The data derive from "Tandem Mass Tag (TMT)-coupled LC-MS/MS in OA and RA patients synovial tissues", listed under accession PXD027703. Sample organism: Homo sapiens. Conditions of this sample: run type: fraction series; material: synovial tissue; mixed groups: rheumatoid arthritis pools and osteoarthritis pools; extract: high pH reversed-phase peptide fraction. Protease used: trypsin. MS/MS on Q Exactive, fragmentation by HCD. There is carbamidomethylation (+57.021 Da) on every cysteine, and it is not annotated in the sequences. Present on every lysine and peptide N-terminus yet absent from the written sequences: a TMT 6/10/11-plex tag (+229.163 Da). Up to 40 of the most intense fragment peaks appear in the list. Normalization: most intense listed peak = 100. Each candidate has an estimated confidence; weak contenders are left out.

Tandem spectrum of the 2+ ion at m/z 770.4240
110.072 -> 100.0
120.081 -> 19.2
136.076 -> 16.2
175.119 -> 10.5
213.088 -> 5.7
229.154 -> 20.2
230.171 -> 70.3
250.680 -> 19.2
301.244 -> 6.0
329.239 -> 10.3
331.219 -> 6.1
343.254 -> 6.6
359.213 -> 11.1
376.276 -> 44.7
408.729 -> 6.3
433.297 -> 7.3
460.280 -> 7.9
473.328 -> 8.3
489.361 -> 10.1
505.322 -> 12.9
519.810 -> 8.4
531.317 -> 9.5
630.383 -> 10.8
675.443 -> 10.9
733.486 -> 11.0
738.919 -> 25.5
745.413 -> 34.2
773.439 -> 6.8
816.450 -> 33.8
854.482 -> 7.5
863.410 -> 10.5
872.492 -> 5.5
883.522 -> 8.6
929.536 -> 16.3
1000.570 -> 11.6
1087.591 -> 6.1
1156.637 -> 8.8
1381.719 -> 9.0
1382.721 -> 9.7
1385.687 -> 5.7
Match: VMAVDALASSHPL 0.99
Elemental formula: C65[13C]4H115N16[15N]O20S; Monoisotopic mass: 1538.8330 Da; Explained intensity: 51%; Backbone bonds with an ion: 9 of 12; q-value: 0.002; Protein match: Aminopeptidase N (ANPEP, P15144); Protein's organism: Homo sapiens; Specificity: one end was not made by the enzyme; Residues the ladder does not order: S9-H11, P12-L13
Interpreted peaks:
m/z 110.072: immonium H
m/z 229.154: y2
m/z 230.171: whole tag
m/z 301.244: a1
m/z 329.239: b1
m/z 460.280: b2
m/z 531.317: b3
m/z 630.383: b4
m/z 745.413: b5
m/z 816.450: b6
m/z 929.536: b7
m/z 1000.570: b8